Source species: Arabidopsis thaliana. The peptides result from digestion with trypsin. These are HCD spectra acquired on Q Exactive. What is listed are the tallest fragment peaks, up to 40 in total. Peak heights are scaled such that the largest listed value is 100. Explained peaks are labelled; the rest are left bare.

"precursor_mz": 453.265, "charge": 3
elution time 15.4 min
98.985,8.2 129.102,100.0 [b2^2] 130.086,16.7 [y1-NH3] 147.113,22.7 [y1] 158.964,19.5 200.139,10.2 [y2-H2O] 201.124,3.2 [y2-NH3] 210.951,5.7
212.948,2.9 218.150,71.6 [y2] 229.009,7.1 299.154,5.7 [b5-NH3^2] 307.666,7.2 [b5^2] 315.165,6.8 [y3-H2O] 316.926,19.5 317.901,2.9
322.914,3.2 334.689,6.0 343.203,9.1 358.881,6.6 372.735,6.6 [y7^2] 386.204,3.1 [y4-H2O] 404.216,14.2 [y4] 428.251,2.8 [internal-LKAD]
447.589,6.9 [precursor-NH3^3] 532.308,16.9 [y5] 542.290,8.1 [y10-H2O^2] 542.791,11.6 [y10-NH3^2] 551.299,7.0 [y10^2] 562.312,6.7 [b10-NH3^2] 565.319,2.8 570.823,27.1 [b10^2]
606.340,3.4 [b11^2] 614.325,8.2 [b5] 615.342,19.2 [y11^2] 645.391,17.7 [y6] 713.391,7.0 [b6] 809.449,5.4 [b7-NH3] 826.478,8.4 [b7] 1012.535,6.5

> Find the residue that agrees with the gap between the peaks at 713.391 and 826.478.
The peaks are 113.087 apart, matching leucine or isoleucine (L/I) with residue mass 113.084.

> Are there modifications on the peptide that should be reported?
No reportable modification.

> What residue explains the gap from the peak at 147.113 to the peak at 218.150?
The peaks are 71.037 apart, matching alanine (A) with residue mass 71.037.

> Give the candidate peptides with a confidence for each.
KKQNDVLKADAK, 0.99